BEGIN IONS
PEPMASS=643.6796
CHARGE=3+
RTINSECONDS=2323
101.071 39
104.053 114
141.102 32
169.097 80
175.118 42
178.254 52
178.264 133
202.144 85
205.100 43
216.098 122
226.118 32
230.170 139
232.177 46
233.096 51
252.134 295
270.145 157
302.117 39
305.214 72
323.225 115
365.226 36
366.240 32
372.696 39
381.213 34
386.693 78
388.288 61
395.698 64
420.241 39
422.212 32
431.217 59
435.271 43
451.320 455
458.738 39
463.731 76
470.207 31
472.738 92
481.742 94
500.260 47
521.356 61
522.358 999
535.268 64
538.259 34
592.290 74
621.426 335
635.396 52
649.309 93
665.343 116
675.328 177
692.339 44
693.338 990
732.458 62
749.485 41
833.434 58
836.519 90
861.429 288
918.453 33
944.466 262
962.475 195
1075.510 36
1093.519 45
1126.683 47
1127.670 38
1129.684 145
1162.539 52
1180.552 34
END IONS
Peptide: [TMTpro]-DDGTPATMSQVAK[TMTpro]
Estimated confidence: confident, 99%
PTMs: a TMTpro tag on the N-terminus and a TMTpro tag on K13 | Precursor error: -0.0 ppm | Intensity explained: 72% | Species: Mus musculus | Cleavage: one end was not made by the enzyme | Order not fixed by the main ion series: P5-A6
Assignments: 101.071 = imm. Q, 104.053 = imm. M, 141.102 = int PA-CO, 169.097 = int PA, 205.100 = int TM-CO, 216.098 = int SQ, 233.096 = int TM, 252.134 = int TPA-H2O, 270.145 = int TPA, 305.214 = intact tag, 420.241 = b1, 451.320 = y1, 522.358 = y2, 535.268 = b2, 592.290 = b3, 621.426 = y3, 665.343 = a4, 675.328 = b4-H2O, 693.338 = b4, 732.458 = y4-NH3, 749.485 = y4, 833.434 = a6, 836.519 = y5, 861.429 = b6, 944.466 = b7-H2O, 962.475 = b7, 1075.510 = b8-H2O, 1093.519 = b8, 1162.539 = b9-H2O, 1180.552 = b9

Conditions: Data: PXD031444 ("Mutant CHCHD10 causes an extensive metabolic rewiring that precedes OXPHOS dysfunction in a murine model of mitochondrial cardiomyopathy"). organism=Mus musculus. Sample details: material: heart. Digested with trypsin. Setup: Orbitrap Fusion Lumos, HCD.